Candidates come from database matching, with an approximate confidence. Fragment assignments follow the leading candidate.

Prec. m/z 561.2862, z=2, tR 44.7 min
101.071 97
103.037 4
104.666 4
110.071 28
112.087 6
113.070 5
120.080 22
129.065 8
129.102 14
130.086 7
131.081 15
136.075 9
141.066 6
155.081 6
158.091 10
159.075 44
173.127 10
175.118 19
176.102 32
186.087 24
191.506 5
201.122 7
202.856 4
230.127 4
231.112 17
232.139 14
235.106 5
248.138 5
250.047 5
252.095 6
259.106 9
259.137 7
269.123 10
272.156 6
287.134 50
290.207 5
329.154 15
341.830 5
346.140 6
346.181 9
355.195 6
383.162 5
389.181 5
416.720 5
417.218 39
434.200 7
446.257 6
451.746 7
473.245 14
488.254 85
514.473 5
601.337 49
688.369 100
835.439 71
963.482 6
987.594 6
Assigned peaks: y1 +R 175.118, y2 +G 232.139, y3 +N 346.181, y4 +A 417.218, y5 +A 488.254, y6 +L 601.337, y7 +S 688.369, y8 +F 835.439, b2 +TG 159.075, b3 +Q 287.134, b4 +F 434.200, y1-NH3 158.091, y3-NH3 329.154, y9-H2O^2 473.245, b2-H2O 141.066, b3-H2O 269.123, a2 131.081, a3 259.137, internal SL-CO 173.127, internal GQ 186.087, internal SL 201.122, internal FS 235.106, internal SLA 272.156, imm(Q) 101.071, imm(R-NH3) 112.087, imm(F) 120.080
Rank 1: TGQFSLAANGR 99%
Modified residues: none
Chemical formula: C47H76N16O16
Calculated mass: 1120.5625 Da
Matched intensity: 76%
Precursor neutral mass: 1120.558 Da

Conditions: The digesting enzyme was trypsin. The instrument was Q Exactive, and the fragmentation method was HCD.